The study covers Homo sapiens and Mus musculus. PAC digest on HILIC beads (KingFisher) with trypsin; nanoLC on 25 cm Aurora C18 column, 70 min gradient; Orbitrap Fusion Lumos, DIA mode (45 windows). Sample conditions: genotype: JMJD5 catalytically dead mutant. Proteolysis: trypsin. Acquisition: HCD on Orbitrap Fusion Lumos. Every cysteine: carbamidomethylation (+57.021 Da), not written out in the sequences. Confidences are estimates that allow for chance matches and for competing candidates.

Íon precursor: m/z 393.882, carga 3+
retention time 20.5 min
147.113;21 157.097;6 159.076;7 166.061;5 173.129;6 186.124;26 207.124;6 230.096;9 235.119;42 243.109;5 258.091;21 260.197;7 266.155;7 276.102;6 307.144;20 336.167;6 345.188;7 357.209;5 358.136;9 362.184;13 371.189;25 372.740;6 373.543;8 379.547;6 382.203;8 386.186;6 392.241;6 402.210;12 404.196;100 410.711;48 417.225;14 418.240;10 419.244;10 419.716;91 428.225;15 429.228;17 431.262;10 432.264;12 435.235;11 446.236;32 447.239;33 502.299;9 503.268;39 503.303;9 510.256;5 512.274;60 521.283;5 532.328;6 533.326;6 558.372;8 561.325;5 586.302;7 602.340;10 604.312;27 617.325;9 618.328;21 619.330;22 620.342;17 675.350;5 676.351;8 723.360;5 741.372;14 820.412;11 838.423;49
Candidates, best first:
  (+43.01)-IGKPHTVPCK: probable
PTMs: carbamylation on the N-terminus | Matched intensity: 62% | Bonds covered: 8 of 9 | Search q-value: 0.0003 | Neutral mass: 1178.624 Da | Order not shown by the fragments: G2-K3
Peaks accounted for:
147.113;21[y1+] 157.097;6[b1+] 159.076;7[?] 166.061;5[?] 173.129;6[?] 186.124;26[a2+] 207.124;6[internal-PH-CO] 230.096;9[internal-PC-CO] 235.119;42[internal-PH] 243.109;5[?] 258.091;21[internal-PC] 260.197;7[?] 266.155;7[?] 276.102;6[?] 307.144;20[y2+] 336.167;6[internal-PHT] 345.188;7[?] 357.209;5[?] 358.136;9[?] 362.184;13[y6-H2O++] 371.189;25[y6++] 372.740;6[?] 373.543;8[?] 379.547;6[?] 382.203;8[?] 386.186;6[y3-H2O+] 392.241;6[?] 402.210;12[?] 404.196;100[y3+] 410.711;48[y7-H2O++] 417.225;14[?] 418.240;10[?] 419.244;10[?] 419.716;91[y7++] 428.225;15[?] 429.228;17[?] 431.262;10[?] 432.264;12[?] 435.235;11[internal-PHTV] 446.236;32[?] 447.239;33[?] 502.299;9[?] 503.268;39[y4+] 503.303;9[?] 510.256;5[?] 512.274;60[y9++] 521.283;5[?] 532.328;6[?] 533.326;6[?] 558.372;8[?] 561.325;5[?] 586.302;7[y5-H2O+] 602.340;10[?] 604.312;27[y5+] 617.325;9[?] 618.328;21[?] 619.330;22[?] 620.342;17[?] 675.350;5[?] 676.351;8[?] 723.360;5[y6-H2O+] 741.372;14[y6+] 820.412;11[y7-H2O+] 838.423;49[y7+]